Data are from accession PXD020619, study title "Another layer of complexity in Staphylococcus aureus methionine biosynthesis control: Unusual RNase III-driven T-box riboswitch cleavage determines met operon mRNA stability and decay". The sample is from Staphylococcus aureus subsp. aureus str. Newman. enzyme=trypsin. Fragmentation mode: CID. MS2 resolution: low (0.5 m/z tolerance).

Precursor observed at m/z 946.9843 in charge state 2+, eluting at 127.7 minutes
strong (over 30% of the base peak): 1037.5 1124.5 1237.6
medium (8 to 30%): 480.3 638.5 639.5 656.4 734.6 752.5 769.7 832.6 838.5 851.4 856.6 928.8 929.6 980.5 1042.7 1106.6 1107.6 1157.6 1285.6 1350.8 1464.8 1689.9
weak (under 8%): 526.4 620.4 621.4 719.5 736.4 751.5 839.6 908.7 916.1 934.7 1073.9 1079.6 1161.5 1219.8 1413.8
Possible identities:
  TTLLNILSGEDQQFEGK 99%
Mods: none | Precursor mass error: +0.7 ppm | Matched intensity: 79% | Cleavages seen: 11 of 16 | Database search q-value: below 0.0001 | Protein match: ABC transporter, ATP-binding protein (NWMN_0688, A0A0H3K7H8) | Protein positions: 360-376 | Measured neutral mass: 1891.954 Da | Stretches of unproven order: T1-L4, F14-E15, G16-K17
Peaks accounted for: y4 480.3, b5-17 526.4, b6-18 638.5, b6-17 639.5, b6 656.4, y6-17 719.5, y6 736.4, b7-18 751.5, b7-17 752.5, b7 769.7, b8-18 838.5, y7 851.4, b8 856.6, y8 980.5, y9 1037.5, b10 1042.7, y10-18 1106.6, y10 1124.5, b11 1157.6, y11 1237.6, b12 1285.6, y12 1350.8, b13 1413.8, y13 1464.8, b15 1689.9